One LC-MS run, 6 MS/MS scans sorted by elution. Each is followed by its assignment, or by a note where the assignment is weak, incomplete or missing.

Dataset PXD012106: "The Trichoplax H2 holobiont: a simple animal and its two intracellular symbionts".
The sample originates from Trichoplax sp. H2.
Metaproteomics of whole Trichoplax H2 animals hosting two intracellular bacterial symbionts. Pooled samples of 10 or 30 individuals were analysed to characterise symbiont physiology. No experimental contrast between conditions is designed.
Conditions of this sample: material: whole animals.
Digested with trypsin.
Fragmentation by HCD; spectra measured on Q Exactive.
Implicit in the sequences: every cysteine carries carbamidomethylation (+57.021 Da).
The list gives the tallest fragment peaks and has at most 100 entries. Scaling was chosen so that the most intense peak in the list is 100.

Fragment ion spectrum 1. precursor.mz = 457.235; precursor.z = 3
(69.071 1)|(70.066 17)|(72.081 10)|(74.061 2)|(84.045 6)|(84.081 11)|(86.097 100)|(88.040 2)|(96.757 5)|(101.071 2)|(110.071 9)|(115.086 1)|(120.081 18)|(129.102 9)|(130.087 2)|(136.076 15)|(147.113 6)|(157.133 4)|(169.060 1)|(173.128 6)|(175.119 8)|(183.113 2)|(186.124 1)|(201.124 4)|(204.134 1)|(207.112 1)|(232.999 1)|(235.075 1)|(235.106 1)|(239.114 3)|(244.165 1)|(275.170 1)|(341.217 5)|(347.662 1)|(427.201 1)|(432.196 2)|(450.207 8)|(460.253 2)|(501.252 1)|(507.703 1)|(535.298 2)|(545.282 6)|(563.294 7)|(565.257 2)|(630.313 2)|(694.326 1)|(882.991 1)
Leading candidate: HTGPGILSM[+15.9949]ANAGK
Probability: 99%
Other possibilities: -
Molecular formula: C57H96N18O19S
Calculated monoisotopic mass: 1368.6820 Da
Share of listed intensity explained: 69%
Bond coverage: 8 of 13
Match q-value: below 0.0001
Neutral mass: 1368.683 Da
Identified fragments:
70.066 imm. P
74.061 y1(2+)
84.081 imm. K-NH3
86.097 imm. L/I
110.071 imm. H
129.102 y1-H2O
130.087 y1-NH3
147.113 y1
173.128 internal LS-CO
183.113 internal LS-H2O
186.124 y2-H2O
201.124 internal LS
204.134 y2
235.075 internal SM[+15.9949]
239.114 b2
275.170 y3
347.662 y7(2+)
432.196 b5-H2O
450.207 b5
460.253 y5
535.298 a6
545.282 b6-H2O
563.294 b6
694.326 y7

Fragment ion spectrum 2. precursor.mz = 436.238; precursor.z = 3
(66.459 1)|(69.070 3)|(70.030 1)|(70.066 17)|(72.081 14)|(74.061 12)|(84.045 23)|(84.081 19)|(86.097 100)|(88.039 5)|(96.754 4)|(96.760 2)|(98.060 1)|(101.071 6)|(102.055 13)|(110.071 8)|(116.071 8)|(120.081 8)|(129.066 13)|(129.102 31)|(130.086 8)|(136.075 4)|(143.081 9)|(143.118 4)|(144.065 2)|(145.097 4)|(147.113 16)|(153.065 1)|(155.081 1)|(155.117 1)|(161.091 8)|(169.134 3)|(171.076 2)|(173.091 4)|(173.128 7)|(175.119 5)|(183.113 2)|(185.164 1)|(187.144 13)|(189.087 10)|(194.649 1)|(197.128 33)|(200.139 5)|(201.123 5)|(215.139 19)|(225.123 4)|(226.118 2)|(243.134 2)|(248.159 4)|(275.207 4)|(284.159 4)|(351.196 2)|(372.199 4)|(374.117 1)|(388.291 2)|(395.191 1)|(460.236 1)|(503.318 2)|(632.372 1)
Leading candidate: no peptide assigned
Neutral mass: 1305.692 Da

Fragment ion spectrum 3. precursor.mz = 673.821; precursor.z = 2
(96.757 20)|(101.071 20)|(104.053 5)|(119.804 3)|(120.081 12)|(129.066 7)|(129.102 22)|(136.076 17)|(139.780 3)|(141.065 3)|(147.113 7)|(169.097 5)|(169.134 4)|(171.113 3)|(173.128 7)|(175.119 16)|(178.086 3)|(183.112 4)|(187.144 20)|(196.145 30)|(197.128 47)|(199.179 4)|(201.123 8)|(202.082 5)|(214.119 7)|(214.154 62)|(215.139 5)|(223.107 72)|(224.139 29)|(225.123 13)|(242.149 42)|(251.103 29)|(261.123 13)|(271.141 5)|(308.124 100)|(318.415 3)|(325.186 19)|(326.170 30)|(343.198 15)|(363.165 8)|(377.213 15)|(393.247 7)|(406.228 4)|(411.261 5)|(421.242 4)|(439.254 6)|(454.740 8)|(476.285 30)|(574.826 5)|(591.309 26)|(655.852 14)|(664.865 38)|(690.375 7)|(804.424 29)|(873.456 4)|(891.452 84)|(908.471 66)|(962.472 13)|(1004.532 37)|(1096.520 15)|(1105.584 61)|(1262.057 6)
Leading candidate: SYGMPYIETSAK
Probability: 90%
Other possibilities: -
Molecular formula: C60H91N13O20S
Calculated monoisotopic mass: 1345.6224 Da
Share of listed intensity explained: 36%
Bond coverage: 5 of 11
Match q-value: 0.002
Neutral mass: 1345.627 Da
Identified fragments:
104.053 imm. M
129.102 y1-H2O
136.076 imm. Y
147.113 y1
201.123 y2-NH3
223.107 a2
251.103 b2
308.124 b3
406.228 y4
454.740 y8(2+)
891.452 y8-NH3
908.471 y8
1096.520 y10
Probably co-isolated: LQTISTQLADTR (2+), giving y1 175.119, b2 242.149, b3 343.198, y7 804.424, y9 1004.532, y10 1105.584

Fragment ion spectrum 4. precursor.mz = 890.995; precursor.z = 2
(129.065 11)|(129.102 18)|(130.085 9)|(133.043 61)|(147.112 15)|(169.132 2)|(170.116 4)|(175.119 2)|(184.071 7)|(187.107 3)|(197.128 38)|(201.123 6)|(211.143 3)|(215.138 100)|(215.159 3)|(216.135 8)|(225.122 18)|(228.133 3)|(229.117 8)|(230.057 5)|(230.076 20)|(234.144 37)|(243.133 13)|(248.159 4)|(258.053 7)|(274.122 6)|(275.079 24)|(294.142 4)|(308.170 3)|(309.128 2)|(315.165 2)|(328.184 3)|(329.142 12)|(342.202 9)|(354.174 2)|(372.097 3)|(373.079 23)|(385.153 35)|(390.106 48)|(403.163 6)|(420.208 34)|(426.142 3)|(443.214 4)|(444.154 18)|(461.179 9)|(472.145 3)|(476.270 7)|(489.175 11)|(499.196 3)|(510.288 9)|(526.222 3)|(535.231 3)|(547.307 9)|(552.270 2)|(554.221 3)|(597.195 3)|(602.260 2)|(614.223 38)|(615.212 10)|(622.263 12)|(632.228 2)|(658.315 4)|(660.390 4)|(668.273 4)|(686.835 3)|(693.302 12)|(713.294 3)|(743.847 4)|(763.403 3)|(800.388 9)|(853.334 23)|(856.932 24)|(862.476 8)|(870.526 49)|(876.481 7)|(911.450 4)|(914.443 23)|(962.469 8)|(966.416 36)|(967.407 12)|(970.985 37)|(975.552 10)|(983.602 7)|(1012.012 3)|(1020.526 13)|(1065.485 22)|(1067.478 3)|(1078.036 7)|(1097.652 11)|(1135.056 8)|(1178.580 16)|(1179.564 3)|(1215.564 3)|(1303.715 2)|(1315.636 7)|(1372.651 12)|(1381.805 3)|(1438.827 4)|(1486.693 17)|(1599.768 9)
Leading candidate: DGGLGGNLNIPLLADITK
Probability: 90%
Other possibilities: -
Molecular formula: C78H133N21O26
Calculated monoisotopic mass: 1779.9731 Da
Share of listed intensity explained: 14%
Bond coverage: 11 of 17
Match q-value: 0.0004
Neutral mass: 1779.975 Da
Identified fragments:
129.102 y1-H2O
130.085 y1-NH3
147.112 y1
230.076 b3
248.159 y2
476.270 y4
547.307 y5
554.221 b7-NH3
660.390 y6
870.526 y8
911.450 b10
983.602 y9
1097.652 y10
1381.805 y13
1438.827 y14
Probably co-isolated: EICNDVLDLLNGHLVLCASDGESK (3+), giving y2 234.144, b2 243.133, b3 403.163, y4 420.208, y5 535.231, y6 622.263, b5 632.228, y7 693.302, y8 853.334, y9 966.416, y10 1065.485, y13 1372.651, y14 1486.693, y15 1599.768

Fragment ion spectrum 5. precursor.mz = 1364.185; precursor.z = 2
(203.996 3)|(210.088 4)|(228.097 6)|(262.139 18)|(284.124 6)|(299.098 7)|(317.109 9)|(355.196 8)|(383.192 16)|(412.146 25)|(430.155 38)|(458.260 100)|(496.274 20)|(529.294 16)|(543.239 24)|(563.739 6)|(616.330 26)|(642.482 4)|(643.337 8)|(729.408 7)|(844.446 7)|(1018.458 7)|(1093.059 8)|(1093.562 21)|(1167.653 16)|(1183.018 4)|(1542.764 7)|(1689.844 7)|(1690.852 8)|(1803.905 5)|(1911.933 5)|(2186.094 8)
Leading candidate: [+42.0106]-ANSDIPEGVLFGM[+15.9949]GNPLLDISAPVDK
Probability: 90%
Other possibilities: -
Molecular formula: C120H191N29O41S
Calculated monoisotopic mass: 2726.3473 Da
Share of listed intensity explained: 84%
Bond coverage: 12 of 25
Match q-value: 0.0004
Neutral mass: 2726.355 Da
Identified fragments:
210.088 b2-H2O
228.097 b2
262.139 y2
284.124 internal PEG
299.098 internal NSD-H2O
317.109 internal NSD
355.196 internal SAPV
383.192 internal PEGV
412.146 b4-H2O
430.155 b4
458.260 y4
496.274 internal PEGVL
529.294 y5
543.239 b5
616.330 y6
729.408 y7
844.446 y8
1093.059 y21(2+)
1167.653 y11
1542.764 y15
1689.844 y16
1690.852 y16 isotope

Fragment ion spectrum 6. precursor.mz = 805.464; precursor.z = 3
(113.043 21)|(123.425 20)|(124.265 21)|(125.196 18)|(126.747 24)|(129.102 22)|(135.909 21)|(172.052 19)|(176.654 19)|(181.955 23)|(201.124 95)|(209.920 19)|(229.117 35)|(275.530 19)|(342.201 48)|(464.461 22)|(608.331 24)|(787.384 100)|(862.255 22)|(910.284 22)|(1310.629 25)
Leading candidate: DILLLDVTPLSLGIETLGGVFTK
Probability: 60%
Other possibilities: none of these (40%)
Neutral mass: 2413.370 Da
Identified fragments:
129.102 y1-H2O
201.124 a2
229.117 b2
342.201 b3
608.331 y6